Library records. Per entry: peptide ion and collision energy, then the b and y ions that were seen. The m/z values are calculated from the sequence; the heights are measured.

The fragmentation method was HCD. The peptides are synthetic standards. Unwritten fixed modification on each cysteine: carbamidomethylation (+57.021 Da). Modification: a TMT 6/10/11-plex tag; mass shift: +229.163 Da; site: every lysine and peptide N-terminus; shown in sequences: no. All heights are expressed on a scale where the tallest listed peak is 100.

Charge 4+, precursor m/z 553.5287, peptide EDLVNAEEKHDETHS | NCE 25
106.050, 2 y1
243.109, 4 y2
344.156, 6 y3
361.519, 4 y7³⁺
363.146, 4 y6²⁺
404.533, 4 y8³⁺
447.548, 4 y9³⁺
471.227, 6 y10³⁺
474.240, 23 b2
509.241, 30 y11³⁺
541.775, 11 y7²⁺
541.963, 6 b10³⁺
542.264, 15 y12³⁺
579.958, 2 y13³⁺
580.305, 9 b11³⁺
587.324, 100 b3
588.226, 6 y5
606.296, 17 y8²⁺
623.319, 13 b12³⁺
657.002, 17 b13³⁺
670.818, 30 y9²⁺
686.392, 36 b4
702.688, 9 b14³⁺
706.336, 38 y10²⁺
725.285, 9 y6
743.911, 9 b9²⁺
763.358, 98 y11²⁺
800.435, 15 b5
812.892, 2 y12²⁺
871.472, 4 b6
1000.515, 2 b7

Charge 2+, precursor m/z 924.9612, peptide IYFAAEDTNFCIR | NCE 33
175.119, 13 y1
288.203, 2 y2
343.254, 35 b1
448.234, 2 y3
506.318, 20 b2
595.302, 2 y4
653.386, 12 b3
709.345, 2 y5
724.423, 11 b4
795.460, 7 b5
810.393, 26 y6
924.503, 100 b6
1039.530, 12 b7
1054.462, 4 y8
1125.499, 6 y9
1140.578, 1 b8
1196.536, 8 y10
1254.620, 2 b9
1343.605, 7 y11
1506.668, 13 y12

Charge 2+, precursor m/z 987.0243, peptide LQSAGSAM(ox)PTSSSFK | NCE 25
343.254, 47 b1
376.276, 49 y1
471.313, 51 b2
523.344, 22 y2
558.345, 27 b3
610.376, 23 y3
629.382, 49 b4
686.403, 20 b5
697.408, 18 y4
773.435, 26 b6
784.440, 22 y5
815.901, 10 y14²⁺
844.473, 41 b7
885.488, 3 y6
982.541, 100 y7
991.508, 65 b8
1129.576, 18 y8
1200.613, 13 y9
1287.645, 8 y10
1344.667, 25 y11
1363.672, 4 b12
1415.704, 10 y12
1502.736, 15 y13
1597.773, 9 b14
1630.794, 12 y14

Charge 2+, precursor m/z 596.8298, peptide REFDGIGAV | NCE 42
118.086, 29 y1
189.123, 15 y2
246.145, 2 y3
386.271, 6 b1
389.208, 100 b4²⁺
417.719, 64 b5²⁺
474.261, 15 b6²⁺
502.772, 42 b7²⁺
515.314, 4 b2
538.290, 6 b8²⁺
662.382, 4 b3
777.409, 26 b4
834.431, 27 b5
947.515, 3 b6
1004.536, 10 b7
1075.573, 1 b8

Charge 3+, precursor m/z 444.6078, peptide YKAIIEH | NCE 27
156.077, 47 y1
285.119, 5 y2
398.203, 1 y3
411.268, 7 b3²⁺
467.810, 25 b4²⁺
524.352, 32 b5²⁺
588.873, 100 b6²⁺

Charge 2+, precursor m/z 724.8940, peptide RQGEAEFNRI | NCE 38
132.102, 2 y1
288.203, 11 y2
386.219, 5 b5²⁺
386.271, 57 b1
402.246, 5 y3
450.740, 27 b6²⁺
514.330, 9 b2
524.275, 14 b7²⁺
549.314, 61 y4
571.351, 7 b3
581.296, 36 b8²⁺
659.347, 100 b9²⁺
700.394, 43 b4
749.394, 41 y6
771.431, 9 b5
900.474, 59 b6
935.458, 20 y8
1063.517, 39 y9
1161.585, 29 b8

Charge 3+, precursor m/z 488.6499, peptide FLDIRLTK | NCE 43
373.758, 6 y4²⁺
376.276, 29 y1
377.239, 43 b1
430.300, 75 y5²⁺
437.771, 3 b5²⁺
477.323, 38 y2
487.813, 2 y6²⁺
490.323, 25 b2
544.355, 1 y7²⁺
590.407, 35 y3
605.350, 100 b3
718.434, 7 b4

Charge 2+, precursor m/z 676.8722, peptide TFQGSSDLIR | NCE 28
175.119, 57 y1
288.203, 4 y2
331.218, 27 b1
401.287, 100 y3
478.286, 11 b2
516.314, 2 y4
603.346, 2 y5
606.345, 15 b3
663.366, 4 b4
690.378, 2 y6
747.400, 10 y7
750.398, 3 b5
837.430, 3 b6
875.458, 6 y8
952.457, 50 b7
1022.527, 13 y9
1065.541, 16 b8
1178.625, 14 b9

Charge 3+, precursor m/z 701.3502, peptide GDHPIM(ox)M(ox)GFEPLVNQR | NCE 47
175.119, 18 y1
270.142, 11 b3²⁺
287.192, 5 b1
303.178, 4 y2
318.669, 3 b4²⁺
375.211, 4 b5²⁺
402.219, 100 b2
417.220, 7 y3
448.729, 3 b6²⁺
516.289, 7 y4
539.278, 72 b3
629.373, 3 y5
636.330, 3 b4
726.426, 17 y6
749.414, 2 b5
855.468, 1 y7
1002.537, 1 y8
1059.558, 2 y9

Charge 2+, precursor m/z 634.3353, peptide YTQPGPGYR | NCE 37
175.119, 35 y1
338.182, 3 y2
393.234, 33 b1
395.204, 2 y3
492.257, 12 y4
494.281, 34 b2
549.278, 10 y5
622.340, 100 b3
646.331, 77 y6
719.393, 4 b4
774.389, 15 y7
776.414, 58 b5
875.437, 60 y8
930.488, 20 b7

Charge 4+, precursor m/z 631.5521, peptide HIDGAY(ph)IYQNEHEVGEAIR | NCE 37
175.119, 24 y1
184.118, 8 b1²⁺
240.660, 4 b2²⁺
288.203, 5 y2
298.174, 44 b3²⁺
326.684, 92 b4²⁺
359.240, 17 y3
362.203, 39 b5²⁺
367.229, 100 b1
455.741, 17 y8²⁺
480.313, 20 b2
483.718, 66 b6²⁺
488.283, 3 y4
520.262, 3 y9²⁺
540.260, 5 b7²⁺
545.304, 43 y5
577.283, 15 y10²⁺
595.340, 35 b3
627.279, 3 b13³⁺
641.313, 11 y11²⁺
644.373, 44 y6
652.362, 26 b4
685.821, 3 b9²⁺
722.844, 50 y12²⁺
773.415, 38 y7
779.386, 16 y13²⁺
900.901, 7 y14²⁺
910.474, 27 y8
964.931, 2 y16²⁺
966.428, 16 b6
1039.517, 9 y9
1079.512, 5 b7
1153.560, 19 y10
1242.576, 2 b8
1281.618, 5 y11
1444.682, 4 y12

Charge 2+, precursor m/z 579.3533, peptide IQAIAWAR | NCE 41
175.119, 100 y1
246.156, 13 y2
343.254, 70 b1
432.235, 10 y3
471.313, 54 b2
503.272, 13 y4
542.350, 95 b3
616.357, 9 y5
655.434, 63 b4
687.394, 18 y6
726.471, 79 b5
815.452, 42 y7
912.550, 7 b6

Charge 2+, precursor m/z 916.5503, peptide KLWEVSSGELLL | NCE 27
245.186, 3 y2
587.428, 1 b1
601.371, 3 b6²⁺
644.887, 3 b7²⁺
673.398, 3 b8²⁺
700.512, 1 b2
718.398, 1 y7
737.919, 48 b9²⁺
794.461, 100 b10²⁺
851.003, 87 b11²⁺
886.591, 1 b3
1015.634, 2 b4
1114.703, 3 b5
1201.734, 2 b6
1474.831, 2 b9